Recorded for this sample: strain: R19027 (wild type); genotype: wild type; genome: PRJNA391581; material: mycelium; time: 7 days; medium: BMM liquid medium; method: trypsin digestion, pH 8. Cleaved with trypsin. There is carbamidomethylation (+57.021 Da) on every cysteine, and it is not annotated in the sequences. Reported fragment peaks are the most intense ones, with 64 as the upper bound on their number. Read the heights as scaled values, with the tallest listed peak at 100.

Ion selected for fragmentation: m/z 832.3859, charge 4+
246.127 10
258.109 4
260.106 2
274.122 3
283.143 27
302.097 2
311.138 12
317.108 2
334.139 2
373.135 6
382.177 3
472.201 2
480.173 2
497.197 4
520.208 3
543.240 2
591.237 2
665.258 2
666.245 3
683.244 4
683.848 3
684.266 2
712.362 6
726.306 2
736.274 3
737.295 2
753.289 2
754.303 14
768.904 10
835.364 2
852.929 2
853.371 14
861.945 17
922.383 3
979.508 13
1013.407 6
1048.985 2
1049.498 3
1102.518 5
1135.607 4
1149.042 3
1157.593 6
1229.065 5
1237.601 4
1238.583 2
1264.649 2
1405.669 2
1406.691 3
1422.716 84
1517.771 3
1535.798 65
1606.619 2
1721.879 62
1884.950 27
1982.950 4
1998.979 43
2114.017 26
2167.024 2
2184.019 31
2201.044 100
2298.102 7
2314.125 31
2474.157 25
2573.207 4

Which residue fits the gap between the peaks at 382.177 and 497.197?
Observed difference: 115.020. Matching residue: aspartate (D). Residue mass: 115.027.

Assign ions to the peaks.
2201.044 (y18+), 1422.716 (y12+), 1535.798 (y13+), 1721.879 (y14+), 1998.979 (y16+), 2184.019 (y18-NH3+), 2314.125 (y19+), 283.143 (a2+), 1884.950 (y15+), 2114.017 (y17+), 2474.157 (y20+), 853.371 (b8+), 754.303 (b7+), 979.508 (y8+), 311.138 (b2+), 246.127 (int(CI-CO)), 1013.407 (b9+), 373.135 (int(ADAD)), 1229.065 (y20-NH3++), 1237.601 (y20++), 258.109 (int(ADA)), 1135.607 (y9+), 2573.207 (y21+), 497.197 (b4+), 1517.771 (y13-H2O+), 382.177 (b3+), 274.122 (int(CI)), 1149.042 (y19-NH3++), 334.139 (int(FAD)), 665.258 (b6-H2O+), 302.097 (int(DAD)), 852.929 (y14-NH3++), 1405.669 (y12-NH3+), 1264.649 (y10+), 480.173 (int(SDNY)), 835.364 (b8-H2O+), 317.108 (int(SDN)), 1048.985 (y17-NH3++), 260.106 (int(VC)), 726.306 (a7+)

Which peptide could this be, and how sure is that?
* YFADADAVCISDNYWLGTERPCLTYGLR: 99%

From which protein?
Peptidase M20 dimerisation domain-containing protein (SMACR_06937, A0A8S8ZS56), residues 240 to 267.

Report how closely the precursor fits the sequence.
From the calculated m/z, 832.3866, an error of -0.8 ppm follows.

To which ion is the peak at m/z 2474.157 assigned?
m/z 2474.157 is due to y20+, that is, the last 20 residues (CISDNYWLGTERPCLTYGLR), charge 1+.